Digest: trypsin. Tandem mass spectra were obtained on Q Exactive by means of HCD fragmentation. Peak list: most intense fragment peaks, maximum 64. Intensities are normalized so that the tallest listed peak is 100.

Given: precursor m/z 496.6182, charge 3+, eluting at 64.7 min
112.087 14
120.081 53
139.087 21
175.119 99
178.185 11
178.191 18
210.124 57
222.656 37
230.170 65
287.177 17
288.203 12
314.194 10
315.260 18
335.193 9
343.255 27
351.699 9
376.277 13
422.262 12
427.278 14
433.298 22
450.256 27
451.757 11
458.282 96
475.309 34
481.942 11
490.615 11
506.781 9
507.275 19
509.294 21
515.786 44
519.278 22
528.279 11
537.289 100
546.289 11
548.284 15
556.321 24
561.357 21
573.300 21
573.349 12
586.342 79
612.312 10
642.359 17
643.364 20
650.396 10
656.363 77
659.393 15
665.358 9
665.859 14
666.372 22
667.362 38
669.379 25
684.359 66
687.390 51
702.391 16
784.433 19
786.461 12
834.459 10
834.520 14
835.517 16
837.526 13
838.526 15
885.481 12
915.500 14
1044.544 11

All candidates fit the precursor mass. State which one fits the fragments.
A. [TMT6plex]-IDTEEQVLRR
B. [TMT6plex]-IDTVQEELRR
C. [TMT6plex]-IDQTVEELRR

The answer is C.

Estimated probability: 99%
Fragment assignments: 175.12 [y1 +R]; 222.66 [y3++ +LR]; 573.35 [y4 +E]; 287.18 [y4++]; 702.39 [y5 +E]; 351.70 [y5++]; 451.76 [y7++ +TV]; 515.79 [y8++ +Q]; 573.30 [y9++ +D]; 343.26 [b1 +[TMT6plex]-I]; 458.28 [b2 +D]; 586.34 [b3 +Q]; 687.39 [b4 +T]; 786.46 [b5 +V]; 915.50 [b6 +E]; 1044.54 [b7 +E]; 314.19 [y2-NH3]; 427.28 [y3-NH3]; 556.32 [y4-NH3]; 784.43 [y6-NH3]; 885.48 [y7-NH3]; 506.78 [y8-H2O++]; 507.28 [y8-NH3++]; 669.38 [b4-H2O]; 315.26 [a1]; 659.39 [a4]; 490.62 [prec-H2O+++]; 528.28 [int EELR]; 112.09 [immonium R-NH3]; 230.17 [cleaved tag]